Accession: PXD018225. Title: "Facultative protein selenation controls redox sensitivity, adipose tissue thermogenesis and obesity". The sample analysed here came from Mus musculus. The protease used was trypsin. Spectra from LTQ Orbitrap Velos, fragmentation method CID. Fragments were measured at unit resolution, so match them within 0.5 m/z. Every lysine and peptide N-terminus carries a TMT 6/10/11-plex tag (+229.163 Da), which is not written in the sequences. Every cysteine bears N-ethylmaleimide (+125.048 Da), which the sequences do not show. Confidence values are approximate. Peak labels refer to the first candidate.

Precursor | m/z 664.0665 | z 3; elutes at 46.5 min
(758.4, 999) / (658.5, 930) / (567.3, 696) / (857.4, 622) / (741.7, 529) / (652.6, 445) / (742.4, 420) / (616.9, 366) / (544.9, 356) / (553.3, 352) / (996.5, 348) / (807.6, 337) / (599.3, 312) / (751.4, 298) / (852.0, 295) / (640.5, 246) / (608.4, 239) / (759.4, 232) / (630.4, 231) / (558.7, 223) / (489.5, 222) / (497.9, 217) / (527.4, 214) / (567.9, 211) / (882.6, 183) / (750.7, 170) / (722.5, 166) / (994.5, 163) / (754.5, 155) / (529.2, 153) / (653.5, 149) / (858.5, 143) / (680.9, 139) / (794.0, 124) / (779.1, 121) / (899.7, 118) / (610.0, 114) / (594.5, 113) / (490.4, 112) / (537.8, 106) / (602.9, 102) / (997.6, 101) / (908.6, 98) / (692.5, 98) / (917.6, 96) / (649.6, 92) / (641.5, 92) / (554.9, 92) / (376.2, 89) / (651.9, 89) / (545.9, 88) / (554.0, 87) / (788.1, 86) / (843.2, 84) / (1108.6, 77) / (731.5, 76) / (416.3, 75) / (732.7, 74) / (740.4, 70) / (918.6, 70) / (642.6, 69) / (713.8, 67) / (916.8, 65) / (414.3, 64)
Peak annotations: y6 (758.4) | b8(2+) (567.3) | y7 (857.4) | b9(2+) (616.9) | b7 (996.5) | b13(2+) (852.0) | b4 (640.5) | y6 isotope (759.4) | y5 (630.4) | y8(2+) (497.9) | b3 (527.4) | b6 (882.6) | b11-18(2+) (722.5) | y8 (994.5) | b5 (754.5) | y7 isotope (858.5) | b10(2+) (680.9) | b12-18(2+) (779.1) | b14-18(2+) (899.7) | b7 isotope (997.6) | b14(2+) (908.6) | b4 isotope (641.5) | y9(2+) (554.9) | b12(2+) (788.1) | y9 (1108.6) | b11(2+) (731.5) | y3 (416.3) | y6-18 (740.4) | b2 (414.3)
Call: ALLLNQNHVQTLQLR
ID confidence: very strong, 99%
PTMs: only the fixed ones | Formula: C85[13C]4H153N26[15N]O24 | Precursor mass error: +4.5 ppm | Explained intensity: 48% | From protein: Tetratricopeptide repeat domain 13 (Ttc13, A0A1L1SSC7)